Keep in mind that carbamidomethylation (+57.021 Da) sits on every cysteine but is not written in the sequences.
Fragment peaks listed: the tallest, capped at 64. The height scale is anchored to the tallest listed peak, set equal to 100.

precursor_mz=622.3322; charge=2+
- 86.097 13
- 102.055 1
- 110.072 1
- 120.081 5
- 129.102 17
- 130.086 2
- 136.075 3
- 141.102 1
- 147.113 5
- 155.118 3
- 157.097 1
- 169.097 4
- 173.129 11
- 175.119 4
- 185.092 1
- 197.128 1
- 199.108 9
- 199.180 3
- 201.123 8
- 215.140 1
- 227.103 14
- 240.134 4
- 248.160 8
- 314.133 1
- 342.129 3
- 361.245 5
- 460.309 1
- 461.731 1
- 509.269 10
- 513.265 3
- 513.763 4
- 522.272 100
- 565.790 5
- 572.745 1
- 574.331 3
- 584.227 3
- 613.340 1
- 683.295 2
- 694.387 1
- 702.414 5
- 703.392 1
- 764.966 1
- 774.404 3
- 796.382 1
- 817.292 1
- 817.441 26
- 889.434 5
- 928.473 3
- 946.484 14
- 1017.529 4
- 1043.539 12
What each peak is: 147.113 is y_1 +K, 248.160 is y_2 +T, 361.245 is y_3 +L, 460.309 is y_4 +V, 702.414 is y_6 +NQ, 817.441 is y_7 +N(deam), 946.484 is y_8 +E, 1043.539 is y_9 +P, 522.272 is y_9^2+, 565.790 is y_10^2+ +S, 201.123 is b_2 +LS, 129.102 is y_1-H2O, 130.086 is y_1-NH3, 928.473 is y_8-H2O, 513.265 is y_9-H2O^2+, 513.763 is y_9-NH3^2+, 173.129 is a_2, 157.097 is SP-CO internal, 185.092 is SP internal, 197.128 is LT-H2O internal, 199.108 is PE-CO internal, 215.140 is LT internal, 227.103 is PE internal, 314.133 is SPE internal, 342.129 is PEN(deam) internal, 584.227 is PEN(deam)NQ internal, 683.295 is PEN(deam)NQV internal, 86.097 is imm(L/I), 102.055 is imm(E)
Interpretation: LSPEN(deam)NQVLTK [85%] / LSPENN(deam)QVLTK [10%] / LSPENNQ(deam)VLTK [5%]
Localization is not certain.
PTMs: deamidation on N5; Molecular formula: C53H90N14O20; Calculated mass: 1242.6456 Da; Bonds covered: 9 of 10; Protein: Transcription initiation factor TFIID subunit 12 (TAF12, Q16514); Organism: Homo sapiens; Observed mass: 1242.650 Da; Stretches of unproven order: N6-Q7

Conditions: Taxon: Homo sapiens. Conditions of this sample: strain: HEK293T; material: cells. Proteins were subjected to digestion with trypsin. Method used for fragmentation: HCD.